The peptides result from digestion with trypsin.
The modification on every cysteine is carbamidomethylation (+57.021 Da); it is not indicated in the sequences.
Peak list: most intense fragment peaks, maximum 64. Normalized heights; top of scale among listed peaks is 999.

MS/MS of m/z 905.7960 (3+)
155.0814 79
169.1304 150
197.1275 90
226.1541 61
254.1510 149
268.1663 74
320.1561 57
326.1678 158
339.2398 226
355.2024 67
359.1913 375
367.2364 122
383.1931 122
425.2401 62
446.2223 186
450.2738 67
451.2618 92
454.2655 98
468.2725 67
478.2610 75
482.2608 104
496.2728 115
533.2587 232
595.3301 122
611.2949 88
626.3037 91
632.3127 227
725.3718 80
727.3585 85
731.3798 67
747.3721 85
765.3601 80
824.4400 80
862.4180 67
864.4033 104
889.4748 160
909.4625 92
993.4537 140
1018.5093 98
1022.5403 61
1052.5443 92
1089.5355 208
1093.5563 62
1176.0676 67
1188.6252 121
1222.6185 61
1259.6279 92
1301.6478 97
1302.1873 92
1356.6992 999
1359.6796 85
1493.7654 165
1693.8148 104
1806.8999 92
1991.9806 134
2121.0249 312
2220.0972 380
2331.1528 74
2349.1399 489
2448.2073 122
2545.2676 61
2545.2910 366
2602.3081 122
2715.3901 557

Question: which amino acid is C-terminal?
Lysine (K).

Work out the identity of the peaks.
y3 at 359.19, y4 at 446.22, y5 at 533.26, y6 at 632.31, y7 at 731.38, y9 at 889.47, y10 at 1018.51, y11 at 1089.54, y12 at 1188.63, y13 at 1259.63, y14 at 1356.70, y15 at 1493.77, y15 2+ at 747.37, y17 at 1693.81, y18 at 1806.90, y20 at 1991.98, y21 at 2121.02, y22 at 2220.10, y23 at 2349.14, y24 at 2448.21, y25 at 2545.27, y26 at 2602.31, y26 2+ at 1301.65, b3 at 268.17, b4 at 367.24, b5 at 496.27, b6 at 595.33, b9 at 909.46, b10 at 1022.54, b11 at 1093.56, b12 at 1222.62, b13 at 1359.68, y21-NH3 2+ at 1052.54, y23-H2O at 2331.15, b5-H2O at 478.26, a4 at 339.24, a5 at 468.27, precursor at 2715.39, internal-GP at 155.08, internal-PV-CO at 169.13, internal-PV at 197.13, internal-GPV at 254.15, internal-PVE at 326.17, internal-GPVE at 383.19, internal-PVEV at 425.24

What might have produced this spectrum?
IGPVEVENALAEHPAVAESAVVSSPDK - 99%

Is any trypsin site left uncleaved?
No missed sites.

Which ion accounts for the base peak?
The peak at m/z 1356.6992 is y14: the last 14 residues (PAVAESAVVSSPDK), charge 1+.

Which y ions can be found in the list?
y3, y4, y5, y6, y7, y9, y10, y11, y12, y13, y14, y15, y17, y18, y20, y21, y22, y23, y24, y25 and y26.

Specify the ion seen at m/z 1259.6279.
m/z 1259.6279 is labelled y13, which refers to the last 13 residues (AVAESAVVSSPDK), charge 1+.